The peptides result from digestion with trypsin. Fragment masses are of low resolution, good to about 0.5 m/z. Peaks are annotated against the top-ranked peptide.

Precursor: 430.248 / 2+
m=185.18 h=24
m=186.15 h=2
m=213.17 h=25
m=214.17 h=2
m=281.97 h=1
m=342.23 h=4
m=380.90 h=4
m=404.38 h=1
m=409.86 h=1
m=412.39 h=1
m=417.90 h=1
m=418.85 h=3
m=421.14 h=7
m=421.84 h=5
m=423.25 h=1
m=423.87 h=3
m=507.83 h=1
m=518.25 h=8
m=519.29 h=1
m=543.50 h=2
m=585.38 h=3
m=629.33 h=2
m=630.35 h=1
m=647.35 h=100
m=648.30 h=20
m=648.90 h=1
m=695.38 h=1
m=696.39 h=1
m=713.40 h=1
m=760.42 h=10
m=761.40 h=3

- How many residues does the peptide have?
  Number of residues: 8.

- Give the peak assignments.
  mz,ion
518.25,y5+
647.35,y6+ +E
760.42,y7+ +L
380.90,y7++
213.17,b2+ +VL
342.23,b3+ +E
713.40,b7+
629.33,y6-H2O+
185.18,a2+
421.14,parent-H2O++
519.29,y5+ isotope
648.30,y6+ isotope
761.40,y7+ isotope

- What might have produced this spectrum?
  VLENTGVK, 0.99

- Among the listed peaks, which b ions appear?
  b2, b3 and b7.

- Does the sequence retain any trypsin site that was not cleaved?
  Missed cleavages: none.

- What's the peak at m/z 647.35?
  The ion observed at m/z 647.35 is y6+. It represents the last 6 residues (ENTGVK), charge 1+.

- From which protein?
  acetyl-CoA C-acetyltransferase (CGI_10008443, K1QD23), residues 331 to 338 (shared; other genes: 5).